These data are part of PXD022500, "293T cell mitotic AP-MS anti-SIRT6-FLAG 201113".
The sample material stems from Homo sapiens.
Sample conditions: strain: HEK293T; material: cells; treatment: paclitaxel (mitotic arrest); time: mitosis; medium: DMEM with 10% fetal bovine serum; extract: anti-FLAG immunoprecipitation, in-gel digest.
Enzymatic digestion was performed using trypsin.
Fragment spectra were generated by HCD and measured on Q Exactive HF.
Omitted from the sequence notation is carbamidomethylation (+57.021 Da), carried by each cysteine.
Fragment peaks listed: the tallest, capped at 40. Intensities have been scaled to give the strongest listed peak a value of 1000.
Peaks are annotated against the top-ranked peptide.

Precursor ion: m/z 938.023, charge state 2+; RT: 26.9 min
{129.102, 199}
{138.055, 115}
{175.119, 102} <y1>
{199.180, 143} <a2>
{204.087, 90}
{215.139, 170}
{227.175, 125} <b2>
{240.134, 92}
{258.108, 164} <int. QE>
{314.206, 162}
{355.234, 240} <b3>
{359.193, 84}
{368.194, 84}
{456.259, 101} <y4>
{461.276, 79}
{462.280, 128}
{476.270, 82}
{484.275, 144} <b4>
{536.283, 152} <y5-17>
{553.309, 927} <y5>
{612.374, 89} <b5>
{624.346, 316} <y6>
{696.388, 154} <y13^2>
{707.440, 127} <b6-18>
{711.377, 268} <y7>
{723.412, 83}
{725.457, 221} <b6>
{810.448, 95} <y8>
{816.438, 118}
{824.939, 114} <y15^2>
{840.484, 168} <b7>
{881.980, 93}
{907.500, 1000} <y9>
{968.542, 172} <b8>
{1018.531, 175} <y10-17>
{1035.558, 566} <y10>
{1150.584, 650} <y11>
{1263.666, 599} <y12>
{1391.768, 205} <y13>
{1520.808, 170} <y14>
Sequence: ILQEKLDQPVSAPPSPR, 99%
Modified residues: none | Chemical formula: C83H139N23O26 | Calculated monoisotopic mass: 1874.0262 Da | Explained intensity: 82% | Cleavages seen: 13 of 16 | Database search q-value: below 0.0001 | Protein's organism: Homo sapiens | Observed mass: 1874.031 Da | Residues whose order the peaks leave open: P14-P16